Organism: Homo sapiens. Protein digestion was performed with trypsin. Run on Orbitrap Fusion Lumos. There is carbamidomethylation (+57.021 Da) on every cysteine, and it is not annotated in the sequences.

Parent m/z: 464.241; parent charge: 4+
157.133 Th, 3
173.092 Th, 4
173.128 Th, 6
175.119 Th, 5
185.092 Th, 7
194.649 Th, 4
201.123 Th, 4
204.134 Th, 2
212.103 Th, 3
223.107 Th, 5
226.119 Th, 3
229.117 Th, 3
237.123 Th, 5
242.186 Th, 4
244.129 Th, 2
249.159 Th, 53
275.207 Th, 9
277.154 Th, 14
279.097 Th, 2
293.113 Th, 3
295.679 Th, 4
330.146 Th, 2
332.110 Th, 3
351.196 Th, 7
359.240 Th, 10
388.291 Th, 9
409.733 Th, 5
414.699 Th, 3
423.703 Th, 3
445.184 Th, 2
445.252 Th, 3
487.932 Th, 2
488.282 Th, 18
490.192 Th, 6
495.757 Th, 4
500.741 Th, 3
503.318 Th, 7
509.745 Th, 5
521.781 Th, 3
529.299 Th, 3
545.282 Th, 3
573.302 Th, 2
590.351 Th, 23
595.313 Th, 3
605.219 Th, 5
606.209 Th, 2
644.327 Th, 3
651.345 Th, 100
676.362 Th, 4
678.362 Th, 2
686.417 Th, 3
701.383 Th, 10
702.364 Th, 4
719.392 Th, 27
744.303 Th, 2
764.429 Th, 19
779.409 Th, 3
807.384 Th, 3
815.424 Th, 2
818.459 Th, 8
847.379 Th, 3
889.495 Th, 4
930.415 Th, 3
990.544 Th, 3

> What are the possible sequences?
QTYDDKLTAVESDLKK
ID confidence: very strong

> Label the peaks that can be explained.
- 194.649: y3^2+
- 212.103: b2-H2O
- 275.207: y2
- 295.679: y5^2+
- 332.110: internal ESD
- 351.196: y6-H2O^2+
- 388.291: y3
- 409.733: y7^2+
- 423.703: b7-H2O^2+
- 445.252: y8^2+
- 487.932: y13^3+
- 490.192: b4-H2O
- 503.318: y4
- 509.745: b9-H2O^2+
- 590.351: y5
- 605.219: b5-H2O
- 606.209: b5-NH3
- 701.383: y6-H2O
- 702.364: y6-NH3
- 719.392: y6
- 818.459: y7
- 847.379: b7-NH3
- 889.495: y8
- 990.544: y9

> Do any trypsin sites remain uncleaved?
2, on the C-terminal side of K6 and K15.

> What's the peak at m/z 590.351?
The ion at m/z 590.351 is y5, corresponding to the last 5 residues (SDLKK), charge 1+.

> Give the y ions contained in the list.
y2, y3, y4, y5, y6, y7, y8, y9 and y13.